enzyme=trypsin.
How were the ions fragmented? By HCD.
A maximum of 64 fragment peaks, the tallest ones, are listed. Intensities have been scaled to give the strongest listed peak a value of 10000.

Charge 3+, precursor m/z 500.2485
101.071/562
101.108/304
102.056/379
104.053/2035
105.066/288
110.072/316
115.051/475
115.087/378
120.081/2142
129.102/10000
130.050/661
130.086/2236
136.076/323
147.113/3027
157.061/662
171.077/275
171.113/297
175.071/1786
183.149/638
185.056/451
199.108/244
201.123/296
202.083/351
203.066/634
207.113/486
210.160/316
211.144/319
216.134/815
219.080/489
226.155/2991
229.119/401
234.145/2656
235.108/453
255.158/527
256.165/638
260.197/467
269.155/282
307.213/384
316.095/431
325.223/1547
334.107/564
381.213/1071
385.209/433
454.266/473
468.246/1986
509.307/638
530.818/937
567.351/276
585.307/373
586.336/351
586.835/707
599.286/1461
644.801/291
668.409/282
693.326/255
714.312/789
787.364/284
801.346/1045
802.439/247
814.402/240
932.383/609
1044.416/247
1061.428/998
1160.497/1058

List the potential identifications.
IPKVEMSDMSFSK (prob. 99%)

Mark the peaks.
101.108 imm K | 102.056 imm E | 104.053 imm M | 120.081 imm F | 129.102 y1-H2O | 130.086 y1-NH3 | 147.113 y1 | 175.071 internal-SD-CO | 183.149 a2 | 185.056 internal-SD-H2O | 201.123 internal-VE-CO | 203.066 internal-SD | 207.113 internal-SF-CO | 211.144 b2 | 216.134 y2-H2O | 219.080 internal-MS | 226.155 internal-PK | 229.119 internal-VE | 234.145 y2 | 235.108 internal-SF | 316.095 internal-MSD-H2O | 325.223 internal-PKV | 334.107 internal-MSD | 381.213 y3 | 454.266 internal-PKVE | 468.246 y4 | 567.351 b5 | 585.307 internal-PKVEM | 599.286 y5 | 644.801 y11(2+) | 693.326 y12(2+) | 714.312 y6 | 801.346 y7 | 932.383 y8 | 1061.428 y9 | 1160.497 y10

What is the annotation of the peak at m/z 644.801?
The ion observed at m/z 644.801 is y11(2+). It represents the last 11 residues (KVEMSDMSFSK), charge 2+.